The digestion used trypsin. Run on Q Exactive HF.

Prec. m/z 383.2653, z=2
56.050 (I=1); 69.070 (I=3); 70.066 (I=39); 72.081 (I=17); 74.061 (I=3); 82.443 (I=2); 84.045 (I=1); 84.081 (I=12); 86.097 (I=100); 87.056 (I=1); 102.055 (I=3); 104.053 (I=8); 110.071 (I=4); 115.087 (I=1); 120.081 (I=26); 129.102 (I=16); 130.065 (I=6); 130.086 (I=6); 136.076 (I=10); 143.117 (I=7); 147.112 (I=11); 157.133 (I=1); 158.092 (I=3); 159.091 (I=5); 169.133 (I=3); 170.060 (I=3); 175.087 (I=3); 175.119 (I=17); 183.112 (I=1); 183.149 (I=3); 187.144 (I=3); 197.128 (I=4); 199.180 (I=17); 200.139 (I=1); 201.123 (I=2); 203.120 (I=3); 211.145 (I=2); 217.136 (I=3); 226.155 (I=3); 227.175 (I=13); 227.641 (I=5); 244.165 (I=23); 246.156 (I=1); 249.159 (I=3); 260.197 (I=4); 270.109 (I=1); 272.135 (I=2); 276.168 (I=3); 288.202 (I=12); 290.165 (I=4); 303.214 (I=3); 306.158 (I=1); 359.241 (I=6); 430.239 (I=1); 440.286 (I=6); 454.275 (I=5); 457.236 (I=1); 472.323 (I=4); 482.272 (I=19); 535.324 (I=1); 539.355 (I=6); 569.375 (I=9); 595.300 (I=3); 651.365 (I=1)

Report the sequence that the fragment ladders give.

With a charge of 2+, the precursor at m/z 383.2653 amounts to 764.516 Da as a neutral molecule.

y-ion ladder, read starting at the C-terminus, from H2O plus a proton (19.018):
y1 147.112: +128.094 = K
y2 244.165: +97.053 = P
y4 440.286: +196.121 = a gap that fits P + V (order open)
y5 539.355: +99.069 = V
From the final y ion to the full peptide (MH+): 226.17 = perhaps L/I + L/I

Combined: [gap 226.17]V[gap 196.121]PK. These steps give only the mass of each gap.

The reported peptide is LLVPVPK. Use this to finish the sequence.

226.17 = LL (calculated 226.168)
196.121 = PV (calculated 196.121)
The whole peptide comes to 764.516 Da, against 764.516 measured.

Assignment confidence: probable, 90%
Matched peaks: y1 147.112; y2 244.165; y4 440.286; y5 539.355; b2 227.175; y1-H2O 129.102; y1-NH3 130.086; y2-H2O 226.155; a2 199.180; int. VP-CO 169.133; int. VP 197.128; immonium P 70.066; immonium V 72.081; immonium K-NH3 84.081; immonium L/I 86.097